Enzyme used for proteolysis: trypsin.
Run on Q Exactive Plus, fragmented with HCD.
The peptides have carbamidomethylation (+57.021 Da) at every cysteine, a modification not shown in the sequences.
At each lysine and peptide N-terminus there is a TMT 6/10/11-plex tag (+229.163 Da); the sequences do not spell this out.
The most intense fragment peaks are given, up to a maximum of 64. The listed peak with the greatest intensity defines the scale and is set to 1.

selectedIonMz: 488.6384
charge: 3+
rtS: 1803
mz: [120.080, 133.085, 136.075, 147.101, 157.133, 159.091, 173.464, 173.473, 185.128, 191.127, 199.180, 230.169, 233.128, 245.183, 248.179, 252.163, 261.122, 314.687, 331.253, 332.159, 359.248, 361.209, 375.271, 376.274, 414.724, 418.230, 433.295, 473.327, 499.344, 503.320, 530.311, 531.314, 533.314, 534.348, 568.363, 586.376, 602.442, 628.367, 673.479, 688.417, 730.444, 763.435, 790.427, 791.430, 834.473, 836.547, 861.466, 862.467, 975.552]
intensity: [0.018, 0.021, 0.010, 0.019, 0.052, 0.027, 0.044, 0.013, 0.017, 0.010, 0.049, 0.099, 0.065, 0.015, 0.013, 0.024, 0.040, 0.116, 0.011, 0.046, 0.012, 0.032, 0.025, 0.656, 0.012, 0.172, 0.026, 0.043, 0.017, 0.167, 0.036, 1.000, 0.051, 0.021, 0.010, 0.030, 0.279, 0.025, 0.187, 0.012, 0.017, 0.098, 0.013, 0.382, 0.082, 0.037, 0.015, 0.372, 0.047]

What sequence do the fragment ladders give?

Precursor: m/z 488.6384; charge: 3+; neutral mass: 1462.893 Da.

Reading from the C-terminal end, the y series starts at water plus a proton (19.018):
y1 376.274: +357.256 = K(+229.16)
y3 602.442: +226.168 = a mass that would fit L/I + L/I
y4 673.479: +71.037 = A
y5 836.547: +163.068 = Y
Whole peptide (MH+) minus the last y ion: 627.35 = a gap, left open

b series, reading in from the N-terminus, initial value a proton (1.007):
b1 361.209: +360.202 = M with the terminal +229.16
b2 418.230: +57.021 = G
b3 531.314: +113.084 = L/I
b4 628.367: +97.053 = P
b5 791.430: +163.063 = Y
b6 862.467: +71.037 = A
b7 975.552: +113.085 = L/I
Subtract the last b ion from the whole peptide (MH+, less water): 470.34 = maybe K(+229.16) + L/I; order not shown

b 975.552 plus y 376.274 differs from the neutral mass plus two protons by 113.08 = L/I

Peptide: MGIPYAIIK | calculated mass: 1462.899 Da. The masses do not tell L from I, so that choice is not read from the ladders.

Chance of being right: 0.99
Peak identities: 136.075 is Imm-Y, 157.133 is int. AI-CO, 185.128 is int. AI, 230.169 is cleaved tag, 233.128 is int. PY-CO, 245.183 is y2^2, 261.122 is int. PY, 332.159 is int. PYA, 359.248 is y1-NH3, 361.209 is b1, 376.274 is y1, 418.230 is b2, 503.320 is a3, 531.314 is b3, 602.442 is y3, 628.367 is b4, 673.479 is y4, 763.435 is a5, 791.430 is b5, 834.473 is a6, 836.547 is y5, 862.467 is b6, 975.552 is b7